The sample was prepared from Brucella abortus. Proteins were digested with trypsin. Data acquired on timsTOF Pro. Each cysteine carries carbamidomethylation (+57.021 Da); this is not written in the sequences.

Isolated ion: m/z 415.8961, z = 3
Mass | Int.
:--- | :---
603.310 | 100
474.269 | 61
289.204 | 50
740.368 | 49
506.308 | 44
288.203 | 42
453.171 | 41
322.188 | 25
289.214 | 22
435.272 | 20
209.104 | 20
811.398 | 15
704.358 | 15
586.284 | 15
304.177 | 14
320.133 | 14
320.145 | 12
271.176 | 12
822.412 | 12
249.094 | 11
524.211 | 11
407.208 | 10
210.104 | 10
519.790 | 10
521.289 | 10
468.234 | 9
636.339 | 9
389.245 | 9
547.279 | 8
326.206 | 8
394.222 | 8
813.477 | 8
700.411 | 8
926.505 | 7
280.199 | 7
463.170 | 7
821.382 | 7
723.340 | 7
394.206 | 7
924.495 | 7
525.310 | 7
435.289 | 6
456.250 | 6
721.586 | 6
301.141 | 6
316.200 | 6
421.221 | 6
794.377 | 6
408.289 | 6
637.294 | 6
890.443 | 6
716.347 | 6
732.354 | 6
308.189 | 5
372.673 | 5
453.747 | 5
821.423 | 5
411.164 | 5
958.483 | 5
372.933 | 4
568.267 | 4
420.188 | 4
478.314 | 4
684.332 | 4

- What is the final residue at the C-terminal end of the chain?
  Residue: arginine (R).

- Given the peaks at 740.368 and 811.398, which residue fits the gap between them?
  A difference of 71.030 is observed; it matches alanine (A), residue mass 71.037.

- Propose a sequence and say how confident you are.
  HAILAHEADLR
Assignment confidence: 99%

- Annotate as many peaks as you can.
  b2 at 209.104 | y2-NH3 at 271.176 | y2 at 288.203 | b3-H2O at 304.177 | b3 at 322.188 | b4 at 435.272 | internal HEAD at 453.171 | y8-H2O²⁺ at 453.747 | y4-H2O at 456.250 | y4 at 474.269 | a5 at 478.314 | b5 at 506.308 | y5-NH3 at 586.284 | y5 at 603.310 | y6-NH3 at 723.340 | y6 at 740.368 | y7-NH3 at 794.377 | y7 at 811.398 | y8 at 924.495 | b9 at 958.483